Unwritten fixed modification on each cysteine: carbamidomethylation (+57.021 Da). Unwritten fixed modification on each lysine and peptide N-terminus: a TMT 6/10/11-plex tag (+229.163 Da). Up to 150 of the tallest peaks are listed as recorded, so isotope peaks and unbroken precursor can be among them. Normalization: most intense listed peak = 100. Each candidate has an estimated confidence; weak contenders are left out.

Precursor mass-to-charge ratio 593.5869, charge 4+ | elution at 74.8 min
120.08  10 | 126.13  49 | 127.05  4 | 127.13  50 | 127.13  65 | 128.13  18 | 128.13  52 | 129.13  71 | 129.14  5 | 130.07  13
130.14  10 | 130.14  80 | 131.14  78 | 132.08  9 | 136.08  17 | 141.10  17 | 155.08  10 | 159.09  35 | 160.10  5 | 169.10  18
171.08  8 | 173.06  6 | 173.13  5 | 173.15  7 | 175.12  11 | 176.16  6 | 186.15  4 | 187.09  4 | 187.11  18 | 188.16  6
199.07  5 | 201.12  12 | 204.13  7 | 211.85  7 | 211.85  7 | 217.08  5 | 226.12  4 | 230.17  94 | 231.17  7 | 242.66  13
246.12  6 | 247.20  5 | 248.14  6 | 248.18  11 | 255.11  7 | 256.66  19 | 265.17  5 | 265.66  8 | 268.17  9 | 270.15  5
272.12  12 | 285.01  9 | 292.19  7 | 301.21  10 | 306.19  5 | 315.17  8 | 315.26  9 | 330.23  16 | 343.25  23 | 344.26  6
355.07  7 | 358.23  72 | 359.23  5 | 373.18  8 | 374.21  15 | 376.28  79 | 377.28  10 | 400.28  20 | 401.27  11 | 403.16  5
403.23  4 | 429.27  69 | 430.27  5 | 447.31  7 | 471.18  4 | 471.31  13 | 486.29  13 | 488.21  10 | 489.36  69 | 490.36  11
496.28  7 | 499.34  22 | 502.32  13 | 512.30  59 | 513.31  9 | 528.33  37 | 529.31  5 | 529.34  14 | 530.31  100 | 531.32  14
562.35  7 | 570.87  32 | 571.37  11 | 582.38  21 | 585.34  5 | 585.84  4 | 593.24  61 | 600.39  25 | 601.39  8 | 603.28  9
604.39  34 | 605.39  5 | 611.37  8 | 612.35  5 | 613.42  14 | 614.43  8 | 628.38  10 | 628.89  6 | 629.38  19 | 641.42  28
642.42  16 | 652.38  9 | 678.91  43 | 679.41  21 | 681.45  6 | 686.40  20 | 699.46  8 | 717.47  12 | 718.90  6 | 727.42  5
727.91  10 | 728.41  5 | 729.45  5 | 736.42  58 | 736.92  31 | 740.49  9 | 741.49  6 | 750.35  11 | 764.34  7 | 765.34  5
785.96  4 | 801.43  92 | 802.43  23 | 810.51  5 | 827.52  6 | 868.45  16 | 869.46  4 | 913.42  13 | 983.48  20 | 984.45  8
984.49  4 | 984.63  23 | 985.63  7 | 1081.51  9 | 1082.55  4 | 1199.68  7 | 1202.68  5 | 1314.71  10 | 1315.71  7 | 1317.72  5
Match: QATVGDVN[Deamidated]TDRPGLLDLK (very high)
Monoisotopic mass: 2370.3160 Da | Bonds covered: 15 of 17 | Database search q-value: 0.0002 | Source protein: Acyl-CoA-binding protein (Dbi, P31786) | Residues: 34-51 | Order not shown by the fragments: P12-L14
Fragment annotation:
126.13 reporter ion
127.13 reporter ion
127.13 reporter ion
128.13 reporter ion
128.13 reporter ion
129.13 reporter ion
129.14 reporter ion
130.14 reporter ion
130.14 reporter ion
131.14 reporter ion
155.08 internal-PG
173.06 internal-GD
173.13 internal-TV-CO
199.07 internal-N[Deamidated]T-H2O
201.12 internal-TV
217.08 internal-N[Deamidated]T
230.17 whole tag
231.17 whole tag+i
268.17 internal-PGL
272.12 internal-VGD
330.23 a1
358.23 b1
359.23 b1+i
373.18 internal-TDR
376.28 y1
377.28 y1+i
401.27 a2
429.27 b2
430.27 b2+i
488.21 internal-N[Deamidated]TDR
489.36 y2
490.36 y2+i
496.28 internal-PGLLD
502.32 a3
512.30 b3-H2O
513.31 b3-H2O+i
530.31 b3
531.32 b3+i
562.35 y8-NH3²⁺
570.87 y8²⁺
571.37 y8²⁺+i
601.39 a4
604.39 y3
605.39 y3+i
611.37 b4-H2O
628.38 y9²⁺
628.89 y9²⁺+i
629.38 b4
678.91 y10²⁺
679.41 y10²⁺+i
686.40 b5
699.46 y4-H2O
717.47 y4
727.42 y11-H2O²⁺
727.91 y11-NH3²⁺
728.41 y11-NH3²⁺+i
736.42 y11²⁺
736.92 y11²⁺+i
785.96 y12²⁺
801.43 b6
802.43 b6+i
984.63 y7
985.63 y7+i

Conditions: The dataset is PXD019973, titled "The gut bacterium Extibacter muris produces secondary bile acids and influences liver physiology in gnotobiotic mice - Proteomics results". The sample was taken from Mus musculus. Sample details: material: liver. The proteins were cleaved with trypsin. Measurements were performed with Q Exactive HF as the instrument.